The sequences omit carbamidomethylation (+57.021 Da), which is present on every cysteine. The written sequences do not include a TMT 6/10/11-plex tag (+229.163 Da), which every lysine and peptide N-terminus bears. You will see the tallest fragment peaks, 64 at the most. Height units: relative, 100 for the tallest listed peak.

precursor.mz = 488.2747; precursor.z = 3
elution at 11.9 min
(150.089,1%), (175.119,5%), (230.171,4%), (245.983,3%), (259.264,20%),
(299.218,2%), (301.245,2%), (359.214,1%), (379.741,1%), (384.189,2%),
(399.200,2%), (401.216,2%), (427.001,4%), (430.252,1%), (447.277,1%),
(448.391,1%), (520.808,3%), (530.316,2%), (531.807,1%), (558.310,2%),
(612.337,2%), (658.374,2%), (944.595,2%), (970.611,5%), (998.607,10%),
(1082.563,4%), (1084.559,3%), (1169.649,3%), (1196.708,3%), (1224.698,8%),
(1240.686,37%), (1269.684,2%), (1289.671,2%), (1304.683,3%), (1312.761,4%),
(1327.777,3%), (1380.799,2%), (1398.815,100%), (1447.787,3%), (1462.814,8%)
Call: EAQM(+15.99)KPER
Reliability: fairly confident, 90%
Alternatives: nothing close
Modified residues: oxidation on M4
Molecular formula: C56[13C]8H109N15[15N]2O19S
Precursor mass error: +0.5 ppm
Matched intensity: 18%
Cleavages seen: 6 of 7
Source protein: Spore coat protein S (cotS, P46914)
Taxon: Bacillus subtilis
Labelled peaks:
(150.089,1%) (?), (175.119,5%) (y(1)), (230.171,4%) (tag ion), (245.983,3%) (?), (259.264,20%) (?),
(299.218,2%) (?), (301.245,2%) (?), (359.214,1%) (b(1)), (379.741,1%) (y(4)++), (384.189,2%) (y(3)-NH3),
(399.200,2%) (?), (401.216,2%) (y(3)), (427.001,4%) (?), (430.252,1%) (b(2)), (447.277,1%) (?),
(448.391,1%) (?), (520.808,3%) (?), (530.316,2%) (a(3)), (531.807,1%) (b(5)++), (558.310,2%) (b(3)),
(612.337,2%) (?), (658.374,2%) (?), (944.595,2%) (?), (970.611,5%) (?), (998.607,10%) (b(5)-CH4SO),
(1082.563,4%) (?), (1084.559,3%) (?), (1169.649,3%) (?), (1196.708,3%) (?), (1224.698,8%) (b(7)-CH4SO),
(1240.686,37%) (?), (1269.684,2%) (?), (1289.671,2%) (?), (1304.683,3%) (?), (1312.761,4%) (?),
(1327.777,3%) (?), (1380.799,2%) (?), (1398.815,100%) (?), (1447.787,3%) (?), (1462.814,8%) (precursor)

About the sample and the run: The material is from Bacillus subtilis PY79. Experimental condition: strain: PY79; material: mature spores; extract: high pH reversed-phase peptide fraction; fraction: 8. Proteins were cut into peptides with trypsin. The data come from Orbitrap Fusion.